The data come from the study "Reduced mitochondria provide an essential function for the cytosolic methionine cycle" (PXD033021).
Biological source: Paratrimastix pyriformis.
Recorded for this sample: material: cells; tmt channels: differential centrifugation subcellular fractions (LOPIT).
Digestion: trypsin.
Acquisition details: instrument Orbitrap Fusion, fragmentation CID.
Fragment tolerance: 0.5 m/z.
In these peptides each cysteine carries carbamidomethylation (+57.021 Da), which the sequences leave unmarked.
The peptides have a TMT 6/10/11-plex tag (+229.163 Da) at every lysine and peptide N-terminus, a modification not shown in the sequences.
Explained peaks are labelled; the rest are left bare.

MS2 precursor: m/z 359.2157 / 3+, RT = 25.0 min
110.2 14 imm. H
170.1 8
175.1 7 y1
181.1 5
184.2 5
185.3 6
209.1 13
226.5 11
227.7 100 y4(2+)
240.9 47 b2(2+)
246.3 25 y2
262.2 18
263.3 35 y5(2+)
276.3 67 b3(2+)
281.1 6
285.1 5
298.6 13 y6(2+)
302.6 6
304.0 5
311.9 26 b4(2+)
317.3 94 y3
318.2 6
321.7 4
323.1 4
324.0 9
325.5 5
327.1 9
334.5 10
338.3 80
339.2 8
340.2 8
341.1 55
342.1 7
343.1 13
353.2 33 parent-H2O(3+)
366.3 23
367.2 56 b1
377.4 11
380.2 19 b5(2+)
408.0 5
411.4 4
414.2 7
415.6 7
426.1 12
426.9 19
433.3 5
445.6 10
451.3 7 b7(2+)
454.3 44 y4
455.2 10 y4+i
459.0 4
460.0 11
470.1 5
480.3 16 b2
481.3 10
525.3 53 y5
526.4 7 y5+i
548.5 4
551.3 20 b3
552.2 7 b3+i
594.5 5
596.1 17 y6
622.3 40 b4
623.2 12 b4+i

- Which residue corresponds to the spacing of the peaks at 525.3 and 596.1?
  Delta = 70.8; match: alanine (A) (residue mass 71.0).

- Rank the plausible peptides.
  HLAAHAAR
P(correct): 0.99
Alternative assignments: none